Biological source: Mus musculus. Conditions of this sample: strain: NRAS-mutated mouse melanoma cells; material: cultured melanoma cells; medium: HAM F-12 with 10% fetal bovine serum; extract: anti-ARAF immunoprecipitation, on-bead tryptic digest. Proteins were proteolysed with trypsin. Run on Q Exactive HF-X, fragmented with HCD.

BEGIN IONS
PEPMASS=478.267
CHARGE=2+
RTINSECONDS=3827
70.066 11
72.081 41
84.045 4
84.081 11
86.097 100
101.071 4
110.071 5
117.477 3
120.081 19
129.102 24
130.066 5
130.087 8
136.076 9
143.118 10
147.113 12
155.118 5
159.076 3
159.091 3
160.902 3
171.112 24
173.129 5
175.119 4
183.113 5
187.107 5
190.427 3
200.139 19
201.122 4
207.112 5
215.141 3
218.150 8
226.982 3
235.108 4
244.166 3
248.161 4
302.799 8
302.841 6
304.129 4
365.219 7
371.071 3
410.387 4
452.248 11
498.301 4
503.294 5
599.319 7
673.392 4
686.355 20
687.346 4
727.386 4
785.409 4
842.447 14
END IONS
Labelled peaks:
immonium V: 72.081
immonium K-NH3: 84.081
immonium L/I: 86.097
immonium F: 120.081
y(1)-H2O: 129.102
y(1)-NH3: 130.087
a(2): 143.118
y(1): 147.113
b(2): 171.112
int(VS): 187.107
y(2)-H2O: 200.139
y(2)-NH3: 201.122
int(SF-CO): 207.112
y(2): 218.150
int(SF): 235.108
y(3): 365.219
y(4): 452.248
y(5): 599.319
y(6): 686.355
y(7): 785.409
y(8): 842.447
Candidate sequences: {"LGVSFSFAK": 0.99}
Elemental formula: C46H70N10O12; Monoisotopic mass: 954.5175 Da; Cleavages seen: 8 of 8